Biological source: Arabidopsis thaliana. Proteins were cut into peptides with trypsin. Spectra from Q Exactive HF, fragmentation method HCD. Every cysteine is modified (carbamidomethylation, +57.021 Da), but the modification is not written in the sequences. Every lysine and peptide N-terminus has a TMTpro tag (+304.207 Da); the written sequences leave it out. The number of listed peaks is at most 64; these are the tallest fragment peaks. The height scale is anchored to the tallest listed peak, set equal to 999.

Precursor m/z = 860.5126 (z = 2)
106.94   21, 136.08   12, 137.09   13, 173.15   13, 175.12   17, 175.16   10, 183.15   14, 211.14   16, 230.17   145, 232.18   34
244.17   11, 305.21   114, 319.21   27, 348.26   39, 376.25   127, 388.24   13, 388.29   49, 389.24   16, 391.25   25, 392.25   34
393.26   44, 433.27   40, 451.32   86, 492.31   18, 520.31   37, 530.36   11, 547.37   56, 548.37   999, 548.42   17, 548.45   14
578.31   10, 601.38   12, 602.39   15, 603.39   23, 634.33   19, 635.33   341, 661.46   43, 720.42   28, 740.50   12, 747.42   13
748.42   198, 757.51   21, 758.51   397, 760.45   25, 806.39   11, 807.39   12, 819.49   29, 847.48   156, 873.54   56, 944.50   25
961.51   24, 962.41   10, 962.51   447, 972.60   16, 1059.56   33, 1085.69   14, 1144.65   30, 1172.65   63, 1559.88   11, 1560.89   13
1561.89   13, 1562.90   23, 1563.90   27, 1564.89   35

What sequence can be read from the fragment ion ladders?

Precursor neutral mass is 1719.011 Da (m/z 860.5126, charge state 2+).

Take water plus a proton (19.018) as the start and read the y series from the C-terminus:
y1 451.32: +432.30 = K(+304.21)
y2 548.37: +97.05 = P
y3 661.46: +113.09 = L/I
y4 758.51: +97.05 = P
y5 873.54: +115.03 = D
y6 972.60: +99.06 = V
y7 1085.69: +113.09 = L/I
Remainder from the last y ion to MH+: 634.33 = a gap of unknown composition

The b series goes from the N-terminus, and its starting value is a proton (1.007):
b1 376.25: +375.24 = A with the terminal +304.21
b2 433.27: +57.02 = G
b3 520.31: +87.04 = S
b4 635.33: +115.02 = D
b5 748.42: +113.09 = L/I
b6 847.48: +99.06 = V
b7 962.51: +115.03 = D
b8 1059.56: +97.05 = P
b9 1172.65: +113.09 = L/I
Between the last b ion and the whole peptide (MH+ - H2O): 529.36 = possibly K(+304.21) + P (order not shown)

Peptide matched to the spectrum: AGSDLVDPLPK, computed mass 1719.006 Da. Caveat: nothing in these steps tells L from I.

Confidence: firm
Ions assigned: 183.15 internal PL-CO, 211.14 internal PL, 305.21 intact tag, 348.26 a1, 376.25 b1, 433.27 b2, 451.32 y1, 492.31 a3, 520.31 b3, 530.36 y2-H2O, 548.37 y2, 635.33 b4, 661.46 y3, 720.42 a5, 740.50 y4-H2O, 748.42 b5, 758.51 y4, 819.49 a6, 847.48 b6, 873.54 y5, 944.50 b7-H2O, 962.51 b7, 972.60 y6, 1059.56 b8, 1085.69 y7, 1144.65 a9, 1172.65 b9